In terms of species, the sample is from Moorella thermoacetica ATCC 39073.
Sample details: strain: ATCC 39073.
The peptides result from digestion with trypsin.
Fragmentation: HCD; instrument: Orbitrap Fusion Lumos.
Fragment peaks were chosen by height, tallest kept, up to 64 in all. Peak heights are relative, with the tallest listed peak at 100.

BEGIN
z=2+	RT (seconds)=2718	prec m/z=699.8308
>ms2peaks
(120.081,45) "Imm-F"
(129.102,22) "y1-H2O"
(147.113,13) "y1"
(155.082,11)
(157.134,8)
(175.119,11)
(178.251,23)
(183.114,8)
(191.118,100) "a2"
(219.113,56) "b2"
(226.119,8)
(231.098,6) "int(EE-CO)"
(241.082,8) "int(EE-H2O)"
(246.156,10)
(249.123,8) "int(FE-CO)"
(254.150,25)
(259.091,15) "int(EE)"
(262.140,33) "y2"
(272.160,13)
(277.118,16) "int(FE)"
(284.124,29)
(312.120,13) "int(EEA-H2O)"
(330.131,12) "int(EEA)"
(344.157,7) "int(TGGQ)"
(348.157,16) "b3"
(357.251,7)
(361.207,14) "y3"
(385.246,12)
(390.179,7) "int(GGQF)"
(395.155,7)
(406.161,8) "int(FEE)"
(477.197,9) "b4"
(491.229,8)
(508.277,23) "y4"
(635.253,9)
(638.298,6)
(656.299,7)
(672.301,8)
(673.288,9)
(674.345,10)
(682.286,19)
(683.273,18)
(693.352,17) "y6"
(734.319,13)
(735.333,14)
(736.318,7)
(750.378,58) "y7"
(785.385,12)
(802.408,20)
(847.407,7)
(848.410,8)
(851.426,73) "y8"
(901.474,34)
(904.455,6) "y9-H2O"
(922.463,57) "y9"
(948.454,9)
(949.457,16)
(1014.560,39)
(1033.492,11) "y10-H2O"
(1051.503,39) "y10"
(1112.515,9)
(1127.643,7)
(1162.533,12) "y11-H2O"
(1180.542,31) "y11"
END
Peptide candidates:
1. AFEEATGGQFVDK [99%]
Precursor mass error: +0.5 ppm
Matched intensity: 62%
Neutral mass: 1397.647 Da
Order not shown by the fragments: A1-F2, G8-Q9